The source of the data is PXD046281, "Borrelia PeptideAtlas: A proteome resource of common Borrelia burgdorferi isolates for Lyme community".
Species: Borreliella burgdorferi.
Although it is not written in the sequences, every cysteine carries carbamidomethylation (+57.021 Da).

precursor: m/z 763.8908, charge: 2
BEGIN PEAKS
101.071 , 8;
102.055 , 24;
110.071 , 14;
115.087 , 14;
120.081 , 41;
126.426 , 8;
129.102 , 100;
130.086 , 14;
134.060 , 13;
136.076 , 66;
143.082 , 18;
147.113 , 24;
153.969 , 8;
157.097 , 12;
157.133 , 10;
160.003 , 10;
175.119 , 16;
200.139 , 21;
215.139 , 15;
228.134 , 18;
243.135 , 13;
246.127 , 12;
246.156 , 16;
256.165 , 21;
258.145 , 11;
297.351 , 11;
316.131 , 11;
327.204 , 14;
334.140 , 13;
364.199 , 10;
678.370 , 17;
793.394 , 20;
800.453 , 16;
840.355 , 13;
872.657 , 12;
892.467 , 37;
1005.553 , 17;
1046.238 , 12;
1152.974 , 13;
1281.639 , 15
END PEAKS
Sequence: GVYSNLVDNNFKR as its M+1 isotope
Match confidence: 90%
PTMs: none
Formula: C67H104N20O21
Monoisotopic mass: 1524.7685 Da
Intensity explained: 50%
Bonds covered: 6 of 12
Measured neutral mass: 1525.767 Da (M+1 peak)
Matched peaks: imm. F (120.081), a2 (129.102), imm. Y (136.076), b2 (157.097), y1 (175.119), int. NL-CO (200.139), int. NL (228.134), int. NLV (327.204), y5 (678.370), y6 (793.394), y7 (892.467), y8 (1005.553)